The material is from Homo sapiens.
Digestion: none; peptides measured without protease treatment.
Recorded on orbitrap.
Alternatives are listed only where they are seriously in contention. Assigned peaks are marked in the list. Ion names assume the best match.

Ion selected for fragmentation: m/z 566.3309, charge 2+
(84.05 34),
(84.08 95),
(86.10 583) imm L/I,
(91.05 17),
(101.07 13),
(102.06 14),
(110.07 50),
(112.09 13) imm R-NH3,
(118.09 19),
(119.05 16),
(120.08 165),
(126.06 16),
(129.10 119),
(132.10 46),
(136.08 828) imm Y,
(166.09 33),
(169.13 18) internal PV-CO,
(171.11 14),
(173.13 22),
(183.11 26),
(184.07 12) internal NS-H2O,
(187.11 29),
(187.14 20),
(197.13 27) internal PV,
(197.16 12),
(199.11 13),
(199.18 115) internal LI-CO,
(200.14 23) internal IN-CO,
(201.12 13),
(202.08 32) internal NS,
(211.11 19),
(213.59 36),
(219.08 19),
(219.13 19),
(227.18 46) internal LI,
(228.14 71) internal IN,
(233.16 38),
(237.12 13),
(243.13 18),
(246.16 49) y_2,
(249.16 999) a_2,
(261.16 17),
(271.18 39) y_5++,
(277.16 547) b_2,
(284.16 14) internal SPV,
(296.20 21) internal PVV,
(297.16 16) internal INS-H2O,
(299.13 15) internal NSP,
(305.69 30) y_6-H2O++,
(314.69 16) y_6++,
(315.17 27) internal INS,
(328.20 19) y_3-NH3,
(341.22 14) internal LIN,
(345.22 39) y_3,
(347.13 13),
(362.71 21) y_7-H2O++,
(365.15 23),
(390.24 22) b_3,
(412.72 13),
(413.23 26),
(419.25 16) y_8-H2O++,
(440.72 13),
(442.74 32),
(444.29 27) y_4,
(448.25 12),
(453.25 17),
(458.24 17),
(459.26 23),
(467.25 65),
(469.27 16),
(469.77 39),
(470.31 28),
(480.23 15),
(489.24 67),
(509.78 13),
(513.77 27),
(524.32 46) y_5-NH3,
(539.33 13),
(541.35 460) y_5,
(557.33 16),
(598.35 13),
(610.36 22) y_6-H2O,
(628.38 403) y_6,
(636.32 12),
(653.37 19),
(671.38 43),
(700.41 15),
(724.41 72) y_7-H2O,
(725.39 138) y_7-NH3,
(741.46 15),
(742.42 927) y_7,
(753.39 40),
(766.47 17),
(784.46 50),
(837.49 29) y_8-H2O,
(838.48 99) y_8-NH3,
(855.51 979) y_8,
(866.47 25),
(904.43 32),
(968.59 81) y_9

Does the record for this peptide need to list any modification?
The answer is no.

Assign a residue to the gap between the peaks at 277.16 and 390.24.
The residue mass of leucine or isoleucine (L/I) is 113.08, which matches the gap of 113.08.

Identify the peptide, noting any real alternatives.
1. YLINSPVVRA, confident, 99%